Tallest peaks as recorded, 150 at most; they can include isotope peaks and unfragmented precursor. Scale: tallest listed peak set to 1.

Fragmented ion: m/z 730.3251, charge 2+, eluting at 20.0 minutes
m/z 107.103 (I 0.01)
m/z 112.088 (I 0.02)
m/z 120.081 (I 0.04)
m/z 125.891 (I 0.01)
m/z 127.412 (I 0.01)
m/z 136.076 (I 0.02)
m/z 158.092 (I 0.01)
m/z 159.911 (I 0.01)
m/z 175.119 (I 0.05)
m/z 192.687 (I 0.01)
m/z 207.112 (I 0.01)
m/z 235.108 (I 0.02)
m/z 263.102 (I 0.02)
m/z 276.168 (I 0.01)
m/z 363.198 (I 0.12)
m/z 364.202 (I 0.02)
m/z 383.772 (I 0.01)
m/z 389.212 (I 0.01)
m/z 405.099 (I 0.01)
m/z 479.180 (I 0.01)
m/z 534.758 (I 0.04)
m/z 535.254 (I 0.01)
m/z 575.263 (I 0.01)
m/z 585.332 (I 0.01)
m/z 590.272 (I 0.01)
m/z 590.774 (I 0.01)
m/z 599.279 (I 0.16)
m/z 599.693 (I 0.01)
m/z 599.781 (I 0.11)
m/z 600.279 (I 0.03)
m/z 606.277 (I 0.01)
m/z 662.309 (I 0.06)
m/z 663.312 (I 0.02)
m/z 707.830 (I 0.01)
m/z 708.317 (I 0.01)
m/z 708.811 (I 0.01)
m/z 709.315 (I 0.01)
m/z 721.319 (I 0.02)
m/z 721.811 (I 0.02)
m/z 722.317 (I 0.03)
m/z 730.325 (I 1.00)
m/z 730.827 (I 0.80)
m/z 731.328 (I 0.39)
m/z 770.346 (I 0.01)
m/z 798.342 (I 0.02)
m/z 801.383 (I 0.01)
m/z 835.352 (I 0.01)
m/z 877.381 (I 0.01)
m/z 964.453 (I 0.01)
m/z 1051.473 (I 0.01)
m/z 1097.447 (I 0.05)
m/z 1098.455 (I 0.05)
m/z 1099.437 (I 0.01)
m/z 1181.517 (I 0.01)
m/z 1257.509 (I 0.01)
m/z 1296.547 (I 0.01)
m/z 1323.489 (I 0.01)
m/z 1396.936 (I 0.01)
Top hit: FDESYRPSDSTR (confidence 0.99)
Mods: none; Molecular formula: C61H90N18O24; Explained intensity: 96%; Bonds covered: 7 of 11; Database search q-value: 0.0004; Protein: DUF1852 domain-containing protein (Pden_1354, A1B1R2); Species: Paracoccus denitrificans; Measured neutral mass: 1458.636 Da; Order taken from the database: F1-D2, Y5-R6, P7-D9
Identified fragments: 730.325 parent++; 730.827 parent++ isotope; 731.328 parent++ 2nd isotope; 599.279 y10++; 363.198 y3; 599.781 y10++ isotope; 662.309 y6; 1097.447 b9; 175.119 y1; 1098.455 b9 isotope; 120.081 immonium F; 534.758 y9++; 722.317 parent-NH3++ isotope; 600.279 y10++ 2nd isotope; 235.108 a2; 798.342 b6; 263.102 b2; 721.319 parent-H2O++; 721.811 parent-NH3++; 663.312 y6 isotope; 364.202 y3 isotope; 136.076 immonium Y; 112.088 immonium R-NH3; 801.383 y7-NH3; 590.272 y10-H2O++; 1051.473 y9-NH3; 877.381 b7-H2O; 770.346 a6; 590.774 y10-H2O++ isotope; 964.453 y8-NH3; 158.092 y1-NH3; 276.168 y2; 479.180 b4

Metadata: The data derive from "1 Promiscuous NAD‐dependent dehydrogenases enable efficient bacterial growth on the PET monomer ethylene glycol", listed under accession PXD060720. The biological source of the sample is Paracoccus denitrificans SD1. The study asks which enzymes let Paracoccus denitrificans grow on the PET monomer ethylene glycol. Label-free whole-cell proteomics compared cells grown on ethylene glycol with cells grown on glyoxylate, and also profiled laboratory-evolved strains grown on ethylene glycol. Conditions of this sample: material: cells. Digest: trypsin. The mass spectrometer used was Orbitrap Exploris 480, with HCD as the fragmentation method.